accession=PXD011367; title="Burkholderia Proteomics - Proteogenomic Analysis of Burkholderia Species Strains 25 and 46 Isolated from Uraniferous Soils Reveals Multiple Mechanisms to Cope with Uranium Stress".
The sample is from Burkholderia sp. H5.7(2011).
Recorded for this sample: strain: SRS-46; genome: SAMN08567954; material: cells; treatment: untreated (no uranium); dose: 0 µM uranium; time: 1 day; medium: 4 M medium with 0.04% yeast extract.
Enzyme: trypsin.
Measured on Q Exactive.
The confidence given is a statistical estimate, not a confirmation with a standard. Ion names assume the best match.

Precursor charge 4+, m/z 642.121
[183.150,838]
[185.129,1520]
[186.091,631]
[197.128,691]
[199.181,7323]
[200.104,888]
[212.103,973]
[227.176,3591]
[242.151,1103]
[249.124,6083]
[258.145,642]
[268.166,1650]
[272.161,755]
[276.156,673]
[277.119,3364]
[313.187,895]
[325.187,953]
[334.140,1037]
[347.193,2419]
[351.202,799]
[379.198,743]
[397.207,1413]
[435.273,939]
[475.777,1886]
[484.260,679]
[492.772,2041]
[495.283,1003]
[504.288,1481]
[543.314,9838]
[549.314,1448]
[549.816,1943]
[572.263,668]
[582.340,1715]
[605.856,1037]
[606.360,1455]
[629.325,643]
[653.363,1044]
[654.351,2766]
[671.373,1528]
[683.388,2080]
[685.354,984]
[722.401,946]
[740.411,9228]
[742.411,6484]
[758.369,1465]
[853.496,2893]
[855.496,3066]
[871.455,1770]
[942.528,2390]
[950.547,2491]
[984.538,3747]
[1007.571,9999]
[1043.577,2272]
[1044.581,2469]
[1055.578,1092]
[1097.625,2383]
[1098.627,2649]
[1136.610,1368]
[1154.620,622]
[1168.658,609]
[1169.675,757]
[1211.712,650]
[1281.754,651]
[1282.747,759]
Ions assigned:
  199.181 a2
  227.176 b2
  258.145 y2-H2O
  268.166 PVA internal
  272.161 y5++
  276.156 y2
  313.187 ALQ internal
  325.187 QPV internal
  347.193 y3
  397.207 PVAE internal
  484.260 b9-NH3++
  492.772 b9++
  543.314 y5
  549.314 b10++
  549.816 b10++ iso1
  605.856 b11++
  606.360 b11++ iso1
  653.363 y6-H2O
  654.351 y6-NH3
  671.373 y6
  855.496 b8
  984.538 b9
  1043.577 y10
  1044.581 y10 iso1
  1097.625 b10
  1098.627 b10 iso1
  1281.754 b12
  1282.747 b12 iso1
Suggested sequence: LLSVKDAQELIALQASLTQPVAEK (prob. 90%)
Mods: none; Calculated monoisotopic mass: 2564.4425 Da; Matched intensity: 46%